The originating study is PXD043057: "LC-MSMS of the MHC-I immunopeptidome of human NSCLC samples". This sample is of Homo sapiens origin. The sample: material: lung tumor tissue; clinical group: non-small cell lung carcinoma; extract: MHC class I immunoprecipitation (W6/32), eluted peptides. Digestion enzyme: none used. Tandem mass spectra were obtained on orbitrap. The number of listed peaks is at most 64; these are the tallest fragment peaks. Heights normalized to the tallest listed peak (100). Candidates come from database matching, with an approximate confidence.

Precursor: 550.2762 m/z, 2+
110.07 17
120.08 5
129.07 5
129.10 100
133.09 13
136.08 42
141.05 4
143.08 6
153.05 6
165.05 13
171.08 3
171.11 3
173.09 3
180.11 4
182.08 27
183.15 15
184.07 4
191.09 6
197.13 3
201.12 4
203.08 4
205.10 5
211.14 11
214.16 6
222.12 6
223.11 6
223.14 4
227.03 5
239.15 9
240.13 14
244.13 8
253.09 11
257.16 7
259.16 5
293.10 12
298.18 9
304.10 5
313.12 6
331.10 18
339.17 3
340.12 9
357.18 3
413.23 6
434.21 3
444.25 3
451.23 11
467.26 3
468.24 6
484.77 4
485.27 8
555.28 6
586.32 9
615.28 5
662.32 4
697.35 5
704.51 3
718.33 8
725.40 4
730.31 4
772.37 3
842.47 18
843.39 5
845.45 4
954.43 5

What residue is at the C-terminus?
Tyrosine (Y)

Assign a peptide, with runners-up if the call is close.
KQIDKSSMY
Confidence: 99%

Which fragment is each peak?
y1	182.08
y2	313.12
y5	615.28
y6	730.31
y7	843.39
b2	257.16
b4	485.27
y8-NH3	954.43
b2-H2O	239.15
b2-NH3	240.13
b4-H2O	467.26
b4-NH3	468.24
b8-NH3++	451.23
internal QID	357.18
internal KSSM	434.21
internal IDKS	444.25
imm. Y	136.08

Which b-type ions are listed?
b2 and b4.

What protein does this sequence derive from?
Cytochrome P450 4V2 (CYP4V2, Q6ZWL3), residues 116 to 124.

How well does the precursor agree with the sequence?
Calc. m/z 550.2762, error -0.1 ppm.

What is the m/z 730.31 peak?
m/z 730.31, ion y6, the last 6 residues (DKSSMY), charge 1+.